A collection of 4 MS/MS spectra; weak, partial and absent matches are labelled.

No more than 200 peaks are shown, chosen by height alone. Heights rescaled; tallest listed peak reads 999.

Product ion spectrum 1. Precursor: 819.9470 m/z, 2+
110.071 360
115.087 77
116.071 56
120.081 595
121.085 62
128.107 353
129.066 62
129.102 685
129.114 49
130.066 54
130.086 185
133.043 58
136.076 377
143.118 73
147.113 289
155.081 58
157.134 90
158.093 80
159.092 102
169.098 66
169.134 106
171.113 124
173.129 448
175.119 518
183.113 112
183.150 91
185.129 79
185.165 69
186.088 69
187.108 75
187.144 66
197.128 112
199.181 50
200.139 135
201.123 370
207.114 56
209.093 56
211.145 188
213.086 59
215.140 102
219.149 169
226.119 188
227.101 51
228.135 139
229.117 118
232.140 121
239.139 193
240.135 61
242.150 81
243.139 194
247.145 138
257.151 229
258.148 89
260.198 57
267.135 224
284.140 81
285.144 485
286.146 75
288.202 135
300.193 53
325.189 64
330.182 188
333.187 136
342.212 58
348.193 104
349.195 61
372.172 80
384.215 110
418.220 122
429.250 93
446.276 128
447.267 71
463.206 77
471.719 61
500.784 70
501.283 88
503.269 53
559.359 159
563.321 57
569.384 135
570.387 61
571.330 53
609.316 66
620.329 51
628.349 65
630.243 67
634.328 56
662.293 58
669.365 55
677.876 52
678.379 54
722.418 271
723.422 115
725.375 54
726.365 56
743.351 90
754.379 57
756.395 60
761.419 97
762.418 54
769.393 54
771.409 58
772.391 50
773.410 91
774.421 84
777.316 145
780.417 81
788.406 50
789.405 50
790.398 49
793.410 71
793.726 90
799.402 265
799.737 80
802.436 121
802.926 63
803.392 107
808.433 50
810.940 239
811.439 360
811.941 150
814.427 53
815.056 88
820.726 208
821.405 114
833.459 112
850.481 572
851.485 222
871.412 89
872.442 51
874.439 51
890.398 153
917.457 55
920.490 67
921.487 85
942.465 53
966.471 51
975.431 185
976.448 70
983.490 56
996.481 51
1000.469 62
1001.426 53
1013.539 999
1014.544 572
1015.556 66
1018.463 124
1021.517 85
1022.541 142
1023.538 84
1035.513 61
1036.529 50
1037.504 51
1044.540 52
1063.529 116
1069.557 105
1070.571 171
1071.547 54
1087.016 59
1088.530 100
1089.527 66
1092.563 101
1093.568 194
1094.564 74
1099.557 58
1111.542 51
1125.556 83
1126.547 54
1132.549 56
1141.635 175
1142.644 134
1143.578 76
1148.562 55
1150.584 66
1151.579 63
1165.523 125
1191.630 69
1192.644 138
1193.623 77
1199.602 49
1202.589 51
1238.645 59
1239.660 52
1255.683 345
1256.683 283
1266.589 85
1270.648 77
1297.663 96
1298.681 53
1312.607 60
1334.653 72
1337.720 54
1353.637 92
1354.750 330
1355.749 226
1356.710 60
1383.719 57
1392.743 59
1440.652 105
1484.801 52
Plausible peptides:
  [+42.0106]-LEVNKYQYLLTGR (confidence 85%)
Formula: C75H119N19O22 | Taxon: Homo sapiens
Matched peaks: 128.107 = a1; 129.114 = imm R; 136.076 = imm Y; 158.093 = y1-NH3; 175.119 = y1; 232.140 = y2; 257.151 = a2; 267.135 = b2-H2O; 285.144 = b2; 286.146 = b2+i; 333.187 = y3; 342.212 = internal VNK; 384.215 = b3; 429.250 = y4-NH3; 446.276 = y4; 559.359 = y5; 571.330 = y9(2+); 609.316 = b5-NH3; 628.349 = y10(2+); 669.365 = y11-NH3(2+); 677.876 = y11(2+); 678.379 = y11(2+)+i; 722.418 = y6; 723.422 = y6+i; 761.419 = a6; 762.418 = a6+i; 771.409 = b6-H2O; 772.391 = b6-NH3; 789.405 = b6; 810.940 = p-H2O(2+); 811.439 = p-NH3(2+); 811.941 = p-NH3(2+)+i; 833.459 = y7-NH3; 850.481 = y7; 851.485 = y7+i; 1013.539 = y8; 1014.544 = y8+i; 1015.556 = y8+2i; 1141.635 = y9; 1142.644 = y9+i; 1193.623 = b9; 1238.645 = y10-NH3; 1255.683 = y10; 1256.683 = y10+i; 1337.720 = y11-NH3; 1354.750 = y11; 1355.749 = y11+i

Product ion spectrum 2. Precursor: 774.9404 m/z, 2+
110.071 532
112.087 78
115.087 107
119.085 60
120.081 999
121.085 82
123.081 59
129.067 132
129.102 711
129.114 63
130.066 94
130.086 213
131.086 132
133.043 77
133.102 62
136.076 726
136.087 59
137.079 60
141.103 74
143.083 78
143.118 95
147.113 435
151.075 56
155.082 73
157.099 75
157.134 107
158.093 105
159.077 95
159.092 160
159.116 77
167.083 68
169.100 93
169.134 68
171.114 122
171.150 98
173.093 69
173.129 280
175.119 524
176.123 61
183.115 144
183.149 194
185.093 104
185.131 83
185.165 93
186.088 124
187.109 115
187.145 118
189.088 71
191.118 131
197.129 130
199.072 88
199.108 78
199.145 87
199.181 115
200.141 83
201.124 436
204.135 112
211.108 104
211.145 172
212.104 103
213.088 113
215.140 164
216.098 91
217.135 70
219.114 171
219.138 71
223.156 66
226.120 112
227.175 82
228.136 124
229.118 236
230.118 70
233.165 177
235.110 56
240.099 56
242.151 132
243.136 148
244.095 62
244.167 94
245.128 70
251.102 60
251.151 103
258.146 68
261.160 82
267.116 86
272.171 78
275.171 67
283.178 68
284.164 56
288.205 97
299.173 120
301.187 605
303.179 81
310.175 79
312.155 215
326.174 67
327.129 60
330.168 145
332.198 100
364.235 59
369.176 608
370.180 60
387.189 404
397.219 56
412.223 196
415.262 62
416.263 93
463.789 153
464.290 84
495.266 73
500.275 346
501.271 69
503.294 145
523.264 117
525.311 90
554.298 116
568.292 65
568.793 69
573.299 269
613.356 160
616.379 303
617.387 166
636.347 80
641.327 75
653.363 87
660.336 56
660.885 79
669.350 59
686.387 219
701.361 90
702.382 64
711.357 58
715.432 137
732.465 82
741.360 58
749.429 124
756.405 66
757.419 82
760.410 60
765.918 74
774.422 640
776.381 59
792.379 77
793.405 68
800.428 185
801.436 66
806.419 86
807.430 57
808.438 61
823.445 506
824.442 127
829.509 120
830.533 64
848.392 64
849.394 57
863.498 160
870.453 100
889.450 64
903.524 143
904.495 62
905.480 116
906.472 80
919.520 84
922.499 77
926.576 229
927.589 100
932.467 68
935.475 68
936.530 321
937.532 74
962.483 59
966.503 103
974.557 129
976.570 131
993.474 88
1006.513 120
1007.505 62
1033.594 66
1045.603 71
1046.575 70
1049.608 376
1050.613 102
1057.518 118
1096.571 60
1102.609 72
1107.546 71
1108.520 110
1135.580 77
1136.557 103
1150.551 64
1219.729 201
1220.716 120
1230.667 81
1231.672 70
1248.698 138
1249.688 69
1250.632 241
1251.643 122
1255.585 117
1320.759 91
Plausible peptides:
  [+27.9949]-SLTGILIHIGSQPGK (confidence 80%)
  S[+27.9949]LTGILIHIGSQPGK (confidence 10%)
Taxon: Homo sapiens
Matched peaks, taking the likeliest candidate: 110.071 = imm H; 129.102 = y1-H2O; 130.086 = y1-NH3; 147.113 = y1; 187.109 = y2-NH3; 201.124 = a2; 204.135 = y2; 211.108 = b2-H2O; 229.118 = b2; 258.146 = internal IGS; 283.178 = y3-H2O; 284.164 = y3-NH3; 301.187 = y3; 312.155 = b3-H2O; 330.168 = b3; 364.235 = internal LIH; 369.176 = b4-H2O; 370.180 = b4-H2O+i; 387.189 = b4; 412.223 = y8(2+); 500.275 = b5; 525.311 = y10(2+); 573.299 = y6; 613.356 = b6; 660.885 = y13(2+); 669.350 = y7-NH3; 686.387 = y7; 806.419 = y8-NH3; 823.445 = y8; 824.442 = y8+i; 863.498 = b8; 936.530 = y9; 937.532 = y9+i; 976.570 = b9; 1033.594 = b10; 1049.608 = y10; 1050.613 = y10+i; 1102.609 = b11-H2O; 1219.729 = y12; 1230.667 = b12-H2O; 1231.672 = b12-H2O+i; 1248.698 = b12; 1320.759 = y13

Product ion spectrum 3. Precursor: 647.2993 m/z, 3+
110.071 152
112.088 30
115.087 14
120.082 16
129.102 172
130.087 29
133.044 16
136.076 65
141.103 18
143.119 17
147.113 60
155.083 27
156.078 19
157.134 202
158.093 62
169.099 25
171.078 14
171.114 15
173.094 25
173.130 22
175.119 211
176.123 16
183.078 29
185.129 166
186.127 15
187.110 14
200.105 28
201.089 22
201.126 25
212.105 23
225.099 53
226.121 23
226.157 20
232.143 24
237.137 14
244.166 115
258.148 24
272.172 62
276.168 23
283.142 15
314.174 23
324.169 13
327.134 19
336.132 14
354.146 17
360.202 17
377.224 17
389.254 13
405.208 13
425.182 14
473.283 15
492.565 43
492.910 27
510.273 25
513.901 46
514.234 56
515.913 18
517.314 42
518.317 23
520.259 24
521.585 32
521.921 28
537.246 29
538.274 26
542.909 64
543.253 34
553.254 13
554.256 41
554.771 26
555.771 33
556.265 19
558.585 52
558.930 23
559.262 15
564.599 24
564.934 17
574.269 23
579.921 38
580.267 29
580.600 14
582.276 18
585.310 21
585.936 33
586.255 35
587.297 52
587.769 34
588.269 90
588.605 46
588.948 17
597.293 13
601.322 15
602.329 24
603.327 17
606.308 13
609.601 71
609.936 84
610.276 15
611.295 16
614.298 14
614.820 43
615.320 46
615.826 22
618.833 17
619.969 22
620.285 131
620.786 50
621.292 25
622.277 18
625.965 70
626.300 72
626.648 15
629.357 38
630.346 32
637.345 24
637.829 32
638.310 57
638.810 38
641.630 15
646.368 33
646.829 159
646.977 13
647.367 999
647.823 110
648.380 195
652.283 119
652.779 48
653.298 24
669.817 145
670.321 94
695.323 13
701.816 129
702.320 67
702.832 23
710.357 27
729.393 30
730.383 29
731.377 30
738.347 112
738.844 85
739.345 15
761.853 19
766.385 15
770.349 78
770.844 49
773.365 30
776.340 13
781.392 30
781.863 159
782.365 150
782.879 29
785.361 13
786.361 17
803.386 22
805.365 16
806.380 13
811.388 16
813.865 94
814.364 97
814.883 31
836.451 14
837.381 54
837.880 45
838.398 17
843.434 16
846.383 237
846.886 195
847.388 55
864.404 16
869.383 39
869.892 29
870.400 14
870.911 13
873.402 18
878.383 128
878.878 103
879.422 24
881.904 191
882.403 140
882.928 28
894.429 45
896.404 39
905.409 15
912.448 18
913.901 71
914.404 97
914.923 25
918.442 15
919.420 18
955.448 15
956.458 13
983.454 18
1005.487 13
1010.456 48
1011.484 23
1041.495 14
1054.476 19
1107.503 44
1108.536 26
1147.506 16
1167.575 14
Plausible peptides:
  LAESHVESASNM[+15.9949]EQLTR and a sodium ion in place of a proton (+21.982 Da), position not fixed by the fragments (confidence 90%)
Taxon: Homo sapiens
Matched peaks: 110.071 = imm H; 112.088 = imm R-NH3; 157.134 = a2; 158.093 = y1-NH3; 175.119 = y1; 176.123 = y1+i; 185.129 = b2; 186.127 = y3-H2O(2+); 276.168 = y2; 314.174 = b3; 324.169 = internal SHV; 389.254 = y3; 425.182 = internal AESH; 517.314 = y4; 518.317 = y4+i; 520.259 = b5-H2O; 538.274 = b5; 542.909 = y14(3+); 554.256 = b11-H2O(2+); 587.769 = y10(2+); 609.601 = y16(3+); 609.936 = y16(3+)+i; 610.276 = y16(3+)+2i; 620.285 = y11-CH4SO(2+); 620.786 = y11-CH4SO(2+)+i; 621.292 = y11-CH4SO(2+)+2i; 625.965 = p-CH4SO(3+); 626.300 = p-CH4SO(3+)+i; 637.345 = b6; 641.630 = p-NH3(3+); 652.283 = y11(2+); 652.779 = y11(2+)+i; 669.817 = y12-CH4SO(2+); 670.321 = y12-CH4SO(2+)+i; 701.816 = y12(2+); 702.320 = y12(2+)+i; 738.347 = y13-CH4SO(2+); 738.844 = y13-CH4SO(2+)+i; 739.345 = y13-CH4SO(2+)+2i; 766.385 = b7; 770.349 = y13(2+); 770.844 = y13(2+)+i; 781.863 = y14-CH4SO(2+); 782.365 = y14-CH4SO(2+)+i; 805.365 = y14-NH3(2+); 813.865 = y14(2+); 814.364 = y14(2+)+i; 846.383 = y15-CH4SO(2+); 846.886 = y15-CH4SO(2+)+i; 847.388 = y15-CH4SO(2+)+2i; 869.383 = y15-H2O(2+); 869.892 = y15-H2O(2+)+i; 870.400 = y15-H2O(2+)+2i; 878.383 = y15(2+); 878.878 = y15(2+)+i; 881.904 = y16-CH4SO(2+); 882.403 = y16-CH4SO(2+)+i; 913.901 = y16(2+); 914.404 = y16(2+)+i; 1011.484 = b10; 1107.503 = b11-H2O

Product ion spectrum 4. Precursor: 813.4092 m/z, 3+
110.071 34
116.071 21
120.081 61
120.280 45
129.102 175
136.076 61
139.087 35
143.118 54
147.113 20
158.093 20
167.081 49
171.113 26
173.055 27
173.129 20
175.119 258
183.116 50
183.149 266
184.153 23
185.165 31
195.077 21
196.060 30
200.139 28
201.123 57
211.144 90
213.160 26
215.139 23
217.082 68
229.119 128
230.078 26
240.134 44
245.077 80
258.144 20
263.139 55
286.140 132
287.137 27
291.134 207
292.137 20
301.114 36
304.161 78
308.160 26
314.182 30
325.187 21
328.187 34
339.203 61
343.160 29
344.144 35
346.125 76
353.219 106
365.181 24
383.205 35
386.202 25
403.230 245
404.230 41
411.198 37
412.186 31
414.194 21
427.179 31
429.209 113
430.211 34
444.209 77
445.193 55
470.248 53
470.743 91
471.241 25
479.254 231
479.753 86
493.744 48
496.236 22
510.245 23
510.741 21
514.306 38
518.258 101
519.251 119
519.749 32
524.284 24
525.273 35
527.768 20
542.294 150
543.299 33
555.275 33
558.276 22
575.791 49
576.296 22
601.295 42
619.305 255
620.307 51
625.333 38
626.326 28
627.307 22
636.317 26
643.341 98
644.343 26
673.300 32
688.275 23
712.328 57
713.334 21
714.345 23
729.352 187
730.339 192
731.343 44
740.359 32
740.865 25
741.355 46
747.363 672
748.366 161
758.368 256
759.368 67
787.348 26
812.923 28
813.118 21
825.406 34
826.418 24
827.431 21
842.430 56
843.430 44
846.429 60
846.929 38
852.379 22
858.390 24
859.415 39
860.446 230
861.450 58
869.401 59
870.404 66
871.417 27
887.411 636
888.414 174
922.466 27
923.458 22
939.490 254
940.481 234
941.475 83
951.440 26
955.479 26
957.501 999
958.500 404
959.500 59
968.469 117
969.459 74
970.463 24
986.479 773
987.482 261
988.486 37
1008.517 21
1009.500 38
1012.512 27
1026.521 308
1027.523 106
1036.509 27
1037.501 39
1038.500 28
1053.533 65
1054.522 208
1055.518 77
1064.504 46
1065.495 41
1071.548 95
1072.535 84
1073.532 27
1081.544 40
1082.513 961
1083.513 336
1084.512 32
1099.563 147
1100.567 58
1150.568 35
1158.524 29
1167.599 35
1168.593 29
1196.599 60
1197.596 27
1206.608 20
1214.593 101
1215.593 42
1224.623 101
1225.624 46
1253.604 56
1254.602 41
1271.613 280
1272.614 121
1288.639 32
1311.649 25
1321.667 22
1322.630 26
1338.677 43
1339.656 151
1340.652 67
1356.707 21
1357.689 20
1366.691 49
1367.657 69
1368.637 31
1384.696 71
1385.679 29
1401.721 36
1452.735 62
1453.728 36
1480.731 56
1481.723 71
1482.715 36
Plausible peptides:
  KANDITDEVLDGLN[-17.0265]PIQTDVER (confidence 75%)
Matched peaks: 143.118 = internal GL-CO; 158.093 = y1-NH3; 167.081 = internal N[-17.0265]P-CO; 171.113 = internal GL; 173.055 = internal DG; 175.119 = y1; 183.116 = b2-NH3; 183.149 = internal PI-CO; 184.153 = internal PI-CO+i; 185.165 = internal VL-CO; 195.077 = internal N[-17.0265]P; 200.139 = b2; 201.123 = internal DI-CO; 211.144 = internal PI; 213.160 = internal VL; 215.139 = internal IT; 217.082 = internal TD; 229.119 = internal DI; 230.078 = internal ND; 245.077 = internal DE; 263.139 = b5-NH3(2+); 286.140 = internal LDG; 287.137 = y2-NH3; 301.114 = internal AND; 304.161 = y2; 308.160 = internal LN[-17.0265]P; 314.182 = b3; 328.187 = internal VLD; 339.203 = internal PIQ; 343.160 = internal NDI; 344.144 = internal DEV; 346.125 = internal TDE; 365.181 = y6-H2O(2+); 386.202 = y3-NH3; 403.230 = y3; 404.230 = y3+i; 411.198 = b4-H2O; 412.186 = b4-NH3; 429.209 = b4; 430.211 = b4+i; 444.209 = b8(2+); 445.193 = internal DITD; 470.248 = y8-H2O(2+); 470.743 = y8-NH3(2+); 471.241 = y8-NH3(2+)+i; 479.254 = y8(2+); 479.753 = y8(2+)+i; 493.744 = b9(2+); 518.258 = y4; 519.251 = y9-NH3(2+); 519.749 = y9-NH3(2+)+i; 524.284 = b5-H2O; 527.768 = y9(2+); 542.294 = b5; 543.299 = b5+i; 555.275 = internal PIQTD; 575.791 = y10-NH3(2+); 576.296 = y10-NH3(2+)+i; 601.295 = y5-H2O; 619.305 = y5; 620.307 = y5+i; 625.333 = b6-H2O; 627.307 = b12-H2O(2+); 643.341 = b6; 644.343 = b6+i; 729.352 = y6-H2O; 730.339 = y6-NH3; 731.343 = y6-NH3+i; 740.359 = b7-H2O; 741.355 = b14(2+); 747.363 = y6; 748.366 = y6+i; 758.368 = b7; 759.368 = b7+i; 842.430 = y7-H2O; 843.430 = y7-H2O+i; 846.429 = b16(2+); 846.929 = b16(2+)+i; 859.415 = a8; 860.446 = y7; 861.450 = y7+i; 869.401 = b8-H2O; 887.411 = b8; 888.414 = b8+i; 939.490 = y8-H2O; 940.481 = y8-NH3; 957.501 = y8; 958.500 = y8+i; 959.500 = y8+2i; 968.469 = b9-H2O; 969.459 = b9-NH3; 970.463 = b9-NH3+i; 986.479 = b9; 987.482 = b9+i; 988.486 = b9+2i; 1036.509 = y9-H2O; 1054.522 = y9; 1055.518 = y9+i; 1081.544 = b10-H2O; 1099.563 = b10; 1100.567 = b10+i; 1150.568 = y10-NH3; 1167.599 = y10; 1168.593 = y10+i; 1206.608 = y11-H2O; 1214.593 = b11; 1215.593 = b11+i; 1224.623 = y11; 1225.624 = y11+i; 1253.604 = b12-H2O; 1254.602 = b12-H2O+i; 1271.613 = b12; 1272.614 = b12+i; 1322.630 = y12-NH3; 1339.656 = y12; 1340.652 = y12+i; 1356.707 = a13; 1366.691 = b13-H2O; 1367.657 = b13-NH3; 1384.696 = b13; 1452.735 = y13; 1453.728 = y13+i; 1481.723 = b14; 1482.715 = b14+i

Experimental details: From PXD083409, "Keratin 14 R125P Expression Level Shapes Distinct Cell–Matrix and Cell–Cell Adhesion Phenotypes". Material from Homo sapiens was analysed. The study asks how the expression level of the dominant keratin 14 R125P mutation, which causes epidermolysis bullosa simplex, reshapes the adhesome and matrisome. Integrin adhesion complexes were isolated from isogenic human keratinocyte lines expressing defined ratios of wild-type and mutant K14 and quantified by label-free spectral-count proteomics. Sample conditions: material: integrin adhesion complexes from keratinocytes; time: 72 h culture; extract: DTBP-crosslinked integrin adhesion complex isolation, in-gel trypsin digestion. Digestion enzyme: trypsin. The peptides were measured on Q Exactive HF.